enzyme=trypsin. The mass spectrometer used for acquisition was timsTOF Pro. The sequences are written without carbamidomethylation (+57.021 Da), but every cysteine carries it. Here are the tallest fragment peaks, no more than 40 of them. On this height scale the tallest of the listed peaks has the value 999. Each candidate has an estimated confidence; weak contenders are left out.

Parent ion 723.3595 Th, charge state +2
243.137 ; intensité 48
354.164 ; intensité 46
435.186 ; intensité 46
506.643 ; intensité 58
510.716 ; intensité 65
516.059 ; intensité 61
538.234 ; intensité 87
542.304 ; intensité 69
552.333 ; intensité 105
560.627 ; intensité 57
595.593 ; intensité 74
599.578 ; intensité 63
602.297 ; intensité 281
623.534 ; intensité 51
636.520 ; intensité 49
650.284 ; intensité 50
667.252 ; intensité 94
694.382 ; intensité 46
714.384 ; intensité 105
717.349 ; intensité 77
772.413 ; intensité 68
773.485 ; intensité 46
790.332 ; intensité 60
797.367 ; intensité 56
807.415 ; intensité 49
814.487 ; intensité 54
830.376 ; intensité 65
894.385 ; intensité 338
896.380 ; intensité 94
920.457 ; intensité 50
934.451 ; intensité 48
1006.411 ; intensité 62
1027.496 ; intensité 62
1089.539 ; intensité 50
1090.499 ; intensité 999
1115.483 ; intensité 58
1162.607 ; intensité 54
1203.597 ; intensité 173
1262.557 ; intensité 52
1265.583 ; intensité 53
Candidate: EILPVNIEDEM[+15.9949]K
Estimated probability: 90%
PTMs: oxidation on M11
Elemental formula: C62H104N14O23S
Matched intensity: 51%
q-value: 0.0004
Order not fixed by the main ion series: E1-I2, P4-V5, N6-I7, E8-K12
Peak assignments: 243.137 is b2; 552.333 is b5; 602.297 is y10 2+; 667.252 is y5; 894.385 is y7; 1090.499 is y9; 1203.597 is y10